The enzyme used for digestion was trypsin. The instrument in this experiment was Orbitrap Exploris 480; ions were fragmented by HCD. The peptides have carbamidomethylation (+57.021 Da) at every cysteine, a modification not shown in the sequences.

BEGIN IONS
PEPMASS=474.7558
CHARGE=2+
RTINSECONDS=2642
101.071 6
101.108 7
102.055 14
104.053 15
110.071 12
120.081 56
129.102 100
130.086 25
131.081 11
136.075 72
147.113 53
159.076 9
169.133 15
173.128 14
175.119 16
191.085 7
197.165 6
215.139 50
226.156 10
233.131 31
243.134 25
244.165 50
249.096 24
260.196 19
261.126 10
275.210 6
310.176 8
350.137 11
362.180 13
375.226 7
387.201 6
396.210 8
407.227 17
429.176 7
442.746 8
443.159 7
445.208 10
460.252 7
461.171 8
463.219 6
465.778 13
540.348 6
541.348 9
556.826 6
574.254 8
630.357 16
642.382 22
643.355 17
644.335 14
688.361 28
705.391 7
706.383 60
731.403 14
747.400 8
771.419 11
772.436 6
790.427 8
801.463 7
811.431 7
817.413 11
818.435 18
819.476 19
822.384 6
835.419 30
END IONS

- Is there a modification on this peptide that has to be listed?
  Yes, as follows: oxidation on M4.

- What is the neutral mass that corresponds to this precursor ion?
  947.497 Da, the result of (m/z minus 1.00728) times 2.

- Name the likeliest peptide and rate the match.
  IETM(ox)TIPK, high

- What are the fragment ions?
  y1 at 147.113 | y2 at 244.165 | y6 at 706.383 | y7 at 835.419 | b2 at 243.134 | y1-H2O at 129.102 | y1-NH3 at 130.086 | y2-H2O at 226.156 | y6-CH4SO at 642.382 | y6-H2O at 688.361 | y7-CH4SO at 771.419 | y7-H2O at 817.413 | b5-H2O at 574.254 | a2 at 215.139 | TM(ox)T internal at 350.137 | TM(ox)TI internal at 463.219 | imm K at 101.108 | imm E at 102.055 | imm M at 104.053

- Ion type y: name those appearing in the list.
  y1, y2, y6 and y7.

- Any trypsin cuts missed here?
  Count: 0.